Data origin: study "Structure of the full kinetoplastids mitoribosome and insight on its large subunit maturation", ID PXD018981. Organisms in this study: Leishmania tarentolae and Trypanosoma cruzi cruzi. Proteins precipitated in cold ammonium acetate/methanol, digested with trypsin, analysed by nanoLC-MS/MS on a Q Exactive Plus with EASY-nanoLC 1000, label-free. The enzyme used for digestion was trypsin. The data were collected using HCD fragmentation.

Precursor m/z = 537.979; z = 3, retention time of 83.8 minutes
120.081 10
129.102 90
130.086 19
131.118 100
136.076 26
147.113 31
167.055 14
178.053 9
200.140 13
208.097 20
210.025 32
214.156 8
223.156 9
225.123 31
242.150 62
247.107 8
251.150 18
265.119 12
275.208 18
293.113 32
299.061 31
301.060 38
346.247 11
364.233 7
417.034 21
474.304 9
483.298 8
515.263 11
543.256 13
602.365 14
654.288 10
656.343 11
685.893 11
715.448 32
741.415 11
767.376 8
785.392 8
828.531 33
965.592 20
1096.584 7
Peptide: LQYELHLLQQAKK [99%]
Formula: C74H122N20O20
Bonds covered: 9 of 12
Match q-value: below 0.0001
Taxon: Leishmania tarentolae
Precursor neutral mass: 1610.915 Da
Order taken from the database: L1-Q2, Y3-L5
Labelled peaks:
120.081 10 ?
129.102 90 y1-H2O
130.086 19 y1-NH3
131.118 100 ?
136.076 26 immonium Y
147.113 31 y1
167.055 14 ?
178.053 9 ?
200.140 13 internal AK
208.097 20 ?
210.025 32 ?
214.156 8 a2
223.156 9 internal LH-CO
225.123 31 b2-NH3
242.150 62 b2
247.107 8 ?
251.150 18 internal LH
265.119 12 internal YE-CO
275.208 18 y2
293.113 32 internal YE
299.061 31 ?
301.060 38 ?
346.247 11 y3
364.233 7 internal LHL
417.034 21 ?
474.304 9 y4
483.298 8 y8++
515.263 11 ?
543.256 13 internal YELH
602.365 14 y5
654.288 10 ?
656.343 11 ?
685.893 11 y11++
715.448 32 y6
741.415 11 y12-NH3++
767.376 8 b6-NH3
785.392 8 ?
828.531 33 y7
965.592 20 y8
1096.584 7 ?